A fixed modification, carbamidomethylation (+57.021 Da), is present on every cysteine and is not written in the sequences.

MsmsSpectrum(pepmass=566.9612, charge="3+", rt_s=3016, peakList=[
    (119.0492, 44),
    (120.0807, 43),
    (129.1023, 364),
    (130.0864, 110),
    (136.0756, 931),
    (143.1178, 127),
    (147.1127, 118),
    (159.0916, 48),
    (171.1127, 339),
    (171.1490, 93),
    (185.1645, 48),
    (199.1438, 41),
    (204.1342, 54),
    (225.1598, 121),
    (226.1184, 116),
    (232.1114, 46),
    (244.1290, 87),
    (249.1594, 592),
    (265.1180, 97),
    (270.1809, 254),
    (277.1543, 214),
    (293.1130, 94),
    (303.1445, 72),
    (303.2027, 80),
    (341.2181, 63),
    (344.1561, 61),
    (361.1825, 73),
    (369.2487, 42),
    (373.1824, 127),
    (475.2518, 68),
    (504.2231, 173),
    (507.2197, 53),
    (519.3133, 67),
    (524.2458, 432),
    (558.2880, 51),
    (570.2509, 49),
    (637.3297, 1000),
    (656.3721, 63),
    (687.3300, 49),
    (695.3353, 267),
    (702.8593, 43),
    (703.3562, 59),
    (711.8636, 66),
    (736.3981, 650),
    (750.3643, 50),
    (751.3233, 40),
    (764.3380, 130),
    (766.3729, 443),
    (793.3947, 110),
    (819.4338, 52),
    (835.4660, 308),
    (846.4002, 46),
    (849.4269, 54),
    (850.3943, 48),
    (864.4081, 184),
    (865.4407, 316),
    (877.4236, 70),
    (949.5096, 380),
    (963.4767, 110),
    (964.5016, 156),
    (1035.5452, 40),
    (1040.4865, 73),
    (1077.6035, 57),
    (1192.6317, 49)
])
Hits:
#1 IYETDKNVVIYRGE | 99%
Chemical formula: C76H119N19O25
Bond coverage: 10 of 13
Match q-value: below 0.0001
Protein: 6-pyruvoyl tetrahydrobiopterin synthase (pts, A0A8P4GUM0)
Location: 135-148
Neutral mass: 1697.862 Da
What each peak is: {"136.0756": "imm. Y", "171.1490": "int(VV-CO)", "199.1438": "int(VV)", "244.1290": "int(DK)", "249.1594": "a2", "265.1180": "int(YE-CO)", "277.1543": "b2", "293.1130": "int(YE)", "344.1561": "y3-NH3", "361.1825": "y3", "507.2197": "y4-NH3", "524.2458": "y4", "637.3297": "y5", "702.8593": "y12-H2O^2+", "703.3562": "y12-NH3^2+", "711.8636": "y12^2+", "736.3981": "y6", "750.3643": "b6", "793.3947": "y13^2+", "835.4660": "y7", "846.4002": "b7-H2O", "864.4081": "b7", "949.5096": "y8", "963.4767": "b8", "1077.6035": "y9", "1192.6317": "y10"}

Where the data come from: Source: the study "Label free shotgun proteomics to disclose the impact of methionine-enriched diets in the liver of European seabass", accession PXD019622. This sample is of Dicentrarchus labrax origin. The sample: material: liver; time: 85 days of feeding. Enzyme: trypsin. Instrument = Q Exactive.